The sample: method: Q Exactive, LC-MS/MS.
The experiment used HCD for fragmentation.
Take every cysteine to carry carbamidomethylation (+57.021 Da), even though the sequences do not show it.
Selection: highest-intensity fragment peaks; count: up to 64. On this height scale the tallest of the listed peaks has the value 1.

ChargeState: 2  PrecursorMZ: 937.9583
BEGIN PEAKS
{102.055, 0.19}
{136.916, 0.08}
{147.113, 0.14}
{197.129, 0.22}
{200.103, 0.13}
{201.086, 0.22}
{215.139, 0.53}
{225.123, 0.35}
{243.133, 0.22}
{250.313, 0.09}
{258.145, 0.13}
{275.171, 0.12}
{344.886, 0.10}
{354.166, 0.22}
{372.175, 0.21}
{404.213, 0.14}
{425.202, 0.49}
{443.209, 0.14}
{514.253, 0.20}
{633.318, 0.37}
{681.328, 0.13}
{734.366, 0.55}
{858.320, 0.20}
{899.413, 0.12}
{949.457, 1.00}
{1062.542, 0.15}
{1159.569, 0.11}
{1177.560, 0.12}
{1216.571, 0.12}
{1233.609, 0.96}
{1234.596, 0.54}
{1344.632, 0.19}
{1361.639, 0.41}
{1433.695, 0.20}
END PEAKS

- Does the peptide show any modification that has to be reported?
  No, nothing to report.

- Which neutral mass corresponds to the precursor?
  The neutral mass is 1873.902 Da, from (m/z − 1.00728) × 2.

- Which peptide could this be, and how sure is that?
  ELEAAQGNLSQTTQEQK
Confidence: 99%

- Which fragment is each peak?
  y1 (147.113), y2 (275.171), y3 (404.213), y5 (633.318), y6 (734.366), y8 (949.457), y9 (1062.542), y11 (1233.609), y12^2+ (681.328), b2 (243.133), b3 (372.175), b4 (443.209), b5 (514.253), y2-17 (258.145), y10-17 (1159.569), y11-17 (1216.571), y12-17 (1344.632), b2-18 (225.123), b3-18 (354.166), b4-18 (425.202), a1 (102.055), a2 (215.139), internal AQ (200.103), internal EA (201.086)

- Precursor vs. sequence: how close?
  m/z (calc) = 937.9582; error = +0.2 ppm.

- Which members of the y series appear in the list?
  y1, y2, y3, y5, y6, y8, y9, y11 and y12.

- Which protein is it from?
  Cingulin-like protein 1 (CGNL1, Q0VF96), residues 900 to 916.